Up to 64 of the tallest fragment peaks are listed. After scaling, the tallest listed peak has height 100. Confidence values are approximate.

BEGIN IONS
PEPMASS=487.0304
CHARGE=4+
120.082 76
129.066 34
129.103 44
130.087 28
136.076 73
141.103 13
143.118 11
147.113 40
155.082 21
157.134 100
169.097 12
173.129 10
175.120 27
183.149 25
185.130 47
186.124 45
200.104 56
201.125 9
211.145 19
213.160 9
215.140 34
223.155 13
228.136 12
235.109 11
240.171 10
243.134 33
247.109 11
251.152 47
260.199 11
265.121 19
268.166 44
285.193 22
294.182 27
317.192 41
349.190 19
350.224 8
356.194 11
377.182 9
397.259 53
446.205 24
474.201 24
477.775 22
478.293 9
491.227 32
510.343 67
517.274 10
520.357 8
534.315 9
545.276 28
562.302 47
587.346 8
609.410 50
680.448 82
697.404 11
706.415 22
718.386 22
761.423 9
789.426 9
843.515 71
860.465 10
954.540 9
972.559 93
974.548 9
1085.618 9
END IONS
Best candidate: VK(cam)YGGVGAAIEYAVLHLK (weak) / (cam)-VKYGGVGAAIEYAVLHLK (very weak)
Peak identities (first sequence):
147.113,y1
260.199,y2
397.259,y3
510.343,y4
609.410,y5
680.448,y6
843.515,y7
972.559,y8
285.193,b2
562.302,b5
718.386,b7
789.426,b8
860.465,b9
129.103,y1-H2O
130.087,y1-NH3
954.540,y8-H2O
477.775,y8-H2O^2
534.315,y9-H2O^2
268.166,b2-NH3
545.276,b5-NH3
129.066,int GA
157.134,int AI-CO
185.130,int AI
200.104,int GAA
213.160,int VL
215.140,int IE-CO
223.155,int LH-CO
228.136,int VGA
235.109,int YA
243.134,int IE
251.152,int LH
349.190,int K(cam)Y
377.182,int YGGV
136.076,immonium Y

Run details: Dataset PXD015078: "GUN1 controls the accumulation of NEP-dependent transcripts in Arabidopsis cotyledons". The sample was obtained from Arabidopsis thaliana. Recorded for this sample: strain: Col-0; genotype: wild type; material: seedlings (cotyledons); treatment: none (no lincomycin); time: 6 days after sowing; extract: soluble protein fraction. Digestion: trypsin. The measurements were made on Q Exactive.